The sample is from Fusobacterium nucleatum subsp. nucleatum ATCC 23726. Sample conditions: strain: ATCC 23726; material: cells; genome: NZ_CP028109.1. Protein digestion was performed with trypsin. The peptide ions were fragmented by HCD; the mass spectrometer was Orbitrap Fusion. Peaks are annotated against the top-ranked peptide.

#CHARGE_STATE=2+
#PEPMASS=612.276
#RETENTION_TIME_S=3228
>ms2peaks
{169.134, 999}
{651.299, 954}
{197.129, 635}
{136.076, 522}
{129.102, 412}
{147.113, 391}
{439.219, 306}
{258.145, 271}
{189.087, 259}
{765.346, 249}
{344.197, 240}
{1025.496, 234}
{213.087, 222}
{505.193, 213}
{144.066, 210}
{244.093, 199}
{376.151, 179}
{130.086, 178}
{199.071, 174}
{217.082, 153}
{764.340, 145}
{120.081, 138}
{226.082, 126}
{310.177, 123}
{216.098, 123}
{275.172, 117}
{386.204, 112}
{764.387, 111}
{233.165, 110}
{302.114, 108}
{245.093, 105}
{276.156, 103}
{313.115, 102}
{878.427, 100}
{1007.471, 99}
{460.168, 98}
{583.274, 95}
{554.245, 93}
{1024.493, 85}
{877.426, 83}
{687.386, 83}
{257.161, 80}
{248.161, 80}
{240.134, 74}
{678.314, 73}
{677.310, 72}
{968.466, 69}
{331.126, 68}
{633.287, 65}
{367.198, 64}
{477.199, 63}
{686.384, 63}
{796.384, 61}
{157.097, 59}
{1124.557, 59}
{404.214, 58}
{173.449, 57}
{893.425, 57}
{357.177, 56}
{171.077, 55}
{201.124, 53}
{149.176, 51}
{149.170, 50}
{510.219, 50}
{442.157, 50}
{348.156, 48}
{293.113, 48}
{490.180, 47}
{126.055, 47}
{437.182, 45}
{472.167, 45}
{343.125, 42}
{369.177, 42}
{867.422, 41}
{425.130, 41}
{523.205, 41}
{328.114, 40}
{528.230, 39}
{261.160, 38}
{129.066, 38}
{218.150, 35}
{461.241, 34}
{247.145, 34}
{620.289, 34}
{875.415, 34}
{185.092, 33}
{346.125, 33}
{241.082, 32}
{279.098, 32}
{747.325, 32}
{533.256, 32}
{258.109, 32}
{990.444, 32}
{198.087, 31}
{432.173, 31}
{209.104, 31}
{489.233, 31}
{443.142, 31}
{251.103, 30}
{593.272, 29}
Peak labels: 147.11 -> y1 +K; 276.16 -> y2 +E; 439.22 -> y3 +Y; 554.25 -> y4 +D; 651.30 -> y5 +P; 764.39 -> y6 +L; 893.43 -> y7 +E; 1007.47 -> y8 +N; 217.08 -> b2 +DT; 331.13 -> b3 +N; 460.17 -> b4 +E; 129.10 -> y1-H2O; 130.09 -> y1-NH3; 258.15 -> y2-H2O; 633.29 -> y5-H2O; 875.42 -> y7-H2O; 990.44 -> y8-NH3; 199.07 -> b2-H2O; 313.12 -> b3-H2O; 442.16 -> b4-H2O; 443.14 -> b4-NH3; 189.09 -> a2; 432.17 -> a4; 357.18 -> int(NEL); 376.15 -> int(PDY); 489.23 -> int(LPDY); 505.19 -> int(PDYE); 136.08 -> immonium Y
Leading candidate: DTNELPDYEK, 0.99
PTMs: none | Molecular formula: C52H78N12O22 | Calculated monoisotopic mass: 1222.5354 Da | Explained intensity: 42% | Bond coverage: 8 of 9 | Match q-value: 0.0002 | Species: Fusobacterium nucleatum | Neutral mass: 1222.537 Da | Stretches of unproven order: D1-T2